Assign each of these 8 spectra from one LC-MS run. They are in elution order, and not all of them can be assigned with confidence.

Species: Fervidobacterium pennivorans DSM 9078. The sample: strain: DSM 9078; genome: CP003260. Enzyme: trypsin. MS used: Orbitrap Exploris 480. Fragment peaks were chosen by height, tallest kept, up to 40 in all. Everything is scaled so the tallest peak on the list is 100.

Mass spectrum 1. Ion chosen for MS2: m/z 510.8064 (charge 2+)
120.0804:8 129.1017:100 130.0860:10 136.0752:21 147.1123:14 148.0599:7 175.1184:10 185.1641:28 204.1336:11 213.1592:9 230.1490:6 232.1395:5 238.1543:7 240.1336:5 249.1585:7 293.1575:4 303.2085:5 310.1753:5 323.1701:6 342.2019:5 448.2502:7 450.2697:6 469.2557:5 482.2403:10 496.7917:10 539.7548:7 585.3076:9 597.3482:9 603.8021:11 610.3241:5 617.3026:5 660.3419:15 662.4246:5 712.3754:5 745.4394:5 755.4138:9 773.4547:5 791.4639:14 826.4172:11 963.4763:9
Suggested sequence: TKEIVFVGK
Certainty: 99%
Matched intensity: 41%
Cleavages seen: 5 of 8
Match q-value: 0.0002
Order not fixed by the main ion series: T1-K2, I4-V5, F6-V7
Peak assignments:
129.1017  y1-H2O
791.4639  y7
147.1123  y1
204.1336  y2
130.0860  y1-NH3
120.0804  imm(F)
230.1490  b2
450.2697  y4
662.4246  y6
773.4547  y7-H2O
Probably mixed in: LVLKDHNDKFFR, 3+, precursor 511.28. Ions: y1 175.1184, b2 213.1592, y3 469.2557, y4 597.3482, y5 712.3754, y6 826.4172, y7 963.4763

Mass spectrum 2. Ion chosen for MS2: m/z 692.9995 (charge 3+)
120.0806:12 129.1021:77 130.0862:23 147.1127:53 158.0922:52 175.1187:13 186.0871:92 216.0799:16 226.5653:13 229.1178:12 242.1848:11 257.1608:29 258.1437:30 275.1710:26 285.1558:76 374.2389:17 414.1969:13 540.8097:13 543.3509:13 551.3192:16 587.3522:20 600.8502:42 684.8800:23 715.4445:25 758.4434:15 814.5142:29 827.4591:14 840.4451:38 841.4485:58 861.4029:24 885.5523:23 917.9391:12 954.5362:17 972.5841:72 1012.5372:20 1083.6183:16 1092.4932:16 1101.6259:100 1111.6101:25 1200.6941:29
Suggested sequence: HKVC[Carbamidomethyl]C[Carbamidomethyl]SPSDTFDAQIIAK
Certainty: 60%
Competing matches: none of these (prob. 40%)
Peak assignments:
129.1021  y1-H2O
147.1127  y1
130.0862  y1-NH3
758.4434  y7
120.0806  imm(F)

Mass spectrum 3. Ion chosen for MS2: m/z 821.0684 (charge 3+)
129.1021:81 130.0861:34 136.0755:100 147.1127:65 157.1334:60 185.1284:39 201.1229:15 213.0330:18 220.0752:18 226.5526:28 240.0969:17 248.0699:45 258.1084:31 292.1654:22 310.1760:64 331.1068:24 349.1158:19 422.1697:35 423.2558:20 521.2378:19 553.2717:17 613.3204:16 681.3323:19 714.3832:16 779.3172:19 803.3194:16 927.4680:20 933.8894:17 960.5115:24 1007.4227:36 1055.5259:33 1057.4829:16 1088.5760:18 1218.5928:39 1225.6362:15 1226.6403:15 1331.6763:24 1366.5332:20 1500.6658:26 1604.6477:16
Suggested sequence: ALEEVYKKPDGTWDENYYIK
Certainty: 85%
Competing matches: none of these (prob. 15%)
Matched intensity: 38%
Cleavages seen: 5 of 19
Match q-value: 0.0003
Order not fixed by the main ion series: A1-L2, E3-K8, P9-T12, W13-Y17, Y18-I19
Peak assignments:
136.0755  imm(Y)
129.1021  y1-H2O
147.1127  y1
157.1334  a2
185.1284  b2
130.0861  y1-NH3
1500.6658  y12
1331.6763  b12
423.2558  y3
Probably mixed in: SC[Carbamidomethyl]TVFYVTHDEDEVEEVC[Carbamidomethyl]DK, 3+, precursor 821.01. Ions: b2 248.0699, b3 349.1158, y3 422.1697, y4 521.2378, y11 1366.5332

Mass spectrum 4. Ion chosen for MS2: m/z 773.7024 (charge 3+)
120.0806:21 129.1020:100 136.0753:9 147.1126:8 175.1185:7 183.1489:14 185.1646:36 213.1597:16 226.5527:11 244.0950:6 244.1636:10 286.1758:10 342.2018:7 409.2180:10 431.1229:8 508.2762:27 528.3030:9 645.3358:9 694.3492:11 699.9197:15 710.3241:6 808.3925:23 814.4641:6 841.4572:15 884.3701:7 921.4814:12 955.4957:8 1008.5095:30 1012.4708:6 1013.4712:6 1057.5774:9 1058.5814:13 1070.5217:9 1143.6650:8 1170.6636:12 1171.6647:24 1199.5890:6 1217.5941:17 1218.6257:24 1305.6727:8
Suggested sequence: IVEM[Oxidation]GDVNEVFDNPVHPYTK
Certainty: 90%
Matched intensity: 49%
Cleavages seen: 9 of 19
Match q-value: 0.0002
Order not fixed by the main ion series: I1-V2, M4-V10, P14-V15, P17-T19
Peak assignments:
129.1020  y1-H2O
185.1646  a2
508.2762  y4
120.0806  imm(F)
1217.5941  y10
213.1597  b2
841.4572  y7
136.0753  imm(Y)
1070.5217  y9
645.3358  y5
955.4957  y8
147.1126  y1
342.2018  b3
1199.5890  y10-H2O
Probably mixed in: KFDENSYKSPISINGLDYAR, 3+, precursor 773.05. Ions: y1 175.1185, y3 409.2180, y6 694.3492, y7 808.3925, y8 921.4814, y9 1008.5095, b8 1012.4708, y12 1305.6727

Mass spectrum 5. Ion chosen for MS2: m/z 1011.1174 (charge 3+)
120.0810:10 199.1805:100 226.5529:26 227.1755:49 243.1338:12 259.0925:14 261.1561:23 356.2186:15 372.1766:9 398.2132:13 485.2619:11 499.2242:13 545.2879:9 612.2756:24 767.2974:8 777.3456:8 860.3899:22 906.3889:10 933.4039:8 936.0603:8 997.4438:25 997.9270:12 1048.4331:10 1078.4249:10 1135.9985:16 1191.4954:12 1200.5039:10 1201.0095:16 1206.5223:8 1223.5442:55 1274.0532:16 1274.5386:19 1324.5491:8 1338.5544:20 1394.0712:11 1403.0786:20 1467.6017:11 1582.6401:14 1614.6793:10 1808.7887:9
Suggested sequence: IIEEFEGGYHELFEDPEHGEEFHNK
Certainty: 99%
Matched intensity: 80%
Cleavages seen: 14 of 24
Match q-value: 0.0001
Order not fixed by the main ion series: G7-L12, P16-E17, G19-E21, N24-K25
Peak assignments:
199.1805  a2
1223.5442  y10
227.1755  b2
997.4438  y8
612.2756  y10²⁺
261.1561  y2
860.3899  y7
1403.0786  y23²⁺
1338.5544  y11
1135.9985  y19²⁺
1201.0095  y20²⁺ 13C
1274.0532  y21²⁺
356.2186  b3
259.0925  int EE
499.2242  y8²⁺
398.2132  y3
243.1338  int IE
1191.4954  y20-H2O²⁺
1394.0712  y23-H2O²⁺
485.2619  b4
1467.6017  y12
120.0810  imm(F)
1614.6793  y13
1200.5039  y20²⁺
1808.7887  b15
372.1766  int IEE
545.2879  y4
1206.5223  y10-NH3

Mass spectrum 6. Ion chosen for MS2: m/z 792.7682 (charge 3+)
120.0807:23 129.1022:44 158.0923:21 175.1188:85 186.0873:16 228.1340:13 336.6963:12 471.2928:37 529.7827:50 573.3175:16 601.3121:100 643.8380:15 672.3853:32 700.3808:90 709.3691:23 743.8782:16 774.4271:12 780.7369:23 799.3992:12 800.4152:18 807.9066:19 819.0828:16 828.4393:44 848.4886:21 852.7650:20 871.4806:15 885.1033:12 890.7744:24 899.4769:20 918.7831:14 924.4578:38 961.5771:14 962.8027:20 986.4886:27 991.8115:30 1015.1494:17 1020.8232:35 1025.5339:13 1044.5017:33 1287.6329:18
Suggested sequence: NAEIDRVNLFDKLTYLPNLK
Certainty: 90%
Matched intensity: 19%
Cleavages seen: 6 of 19
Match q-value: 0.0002
Order not fixed by the main ion series: N1-A2, E3-L9, F10-D11, T14-L16, P17-K20
Peak assignments:
129.1022  y1-H2O
471.2928  y4
120.0807  imm(F)
158.0923  a2
848.4886  y7
1287.6329  b11
186.0873  b2
961.5771  y8
1025.5339  b9

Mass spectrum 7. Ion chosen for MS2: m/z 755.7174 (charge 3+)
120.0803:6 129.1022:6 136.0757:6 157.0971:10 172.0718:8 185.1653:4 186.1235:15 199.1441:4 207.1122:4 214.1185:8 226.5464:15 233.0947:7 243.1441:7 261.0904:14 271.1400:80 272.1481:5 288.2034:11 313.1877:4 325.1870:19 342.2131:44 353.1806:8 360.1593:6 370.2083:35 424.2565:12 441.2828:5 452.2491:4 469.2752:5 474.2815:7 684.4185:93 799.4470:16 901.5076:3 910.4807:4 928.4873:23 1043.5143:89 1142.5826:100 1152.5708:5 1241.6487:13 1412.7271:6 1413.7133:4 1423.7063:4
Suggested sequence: MEVIEISSYTDVEKFYIAK
Certainty: 60%
Competing matches: none of these (prob. 40%)
Peak assignments:
261.0904  b2
233.0947  a2
136.0757  imm(Y)
129.1022  y1-H2O
120.0803  imm(F)
360.1593  b3

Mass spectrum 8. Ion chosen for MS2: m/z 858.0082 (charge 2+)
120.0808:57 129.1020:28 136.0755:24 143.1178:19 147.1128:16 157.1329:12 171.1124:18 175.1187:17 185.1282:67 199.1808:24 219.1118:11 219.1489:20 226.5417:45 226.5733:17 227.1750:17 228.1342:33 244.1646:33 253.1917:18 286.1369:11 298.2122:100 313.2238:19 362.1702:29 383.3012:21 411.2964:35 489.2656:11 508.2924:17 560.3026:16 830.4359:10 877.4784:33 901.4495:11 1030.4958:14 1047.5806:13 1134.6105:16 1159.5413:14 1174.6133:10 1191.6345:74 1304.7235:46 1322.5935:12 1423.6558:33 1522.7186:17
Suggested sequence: IALILGSGLGFLANEVK
Certainty: 99%
Matched intensity: 64%
Cleavages seen: 10 of 16
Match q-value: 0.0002
Order not fixed by the main ion series: I1-A2, G8-L9, G10-L12, N14-V16
Peak assignments:
298.2122  b3
1191.6345  y12
185.1282  b2
120.0808  imm(F)
1304.7235  y13
411.2964  b4
877.4784  y8
228.1342  int GLG
129.1020  y1-H2O
199.1808  int LI-CO
383.3012  a4
143.1178  int LG-CO
171.1124  int LG
227.1750  int LI
147.1128  y1
560.3026  y5
1134.6105  y11
1047.5806  y10
157.1329  a2
489.2656  y4
1174.6133  y12-NH3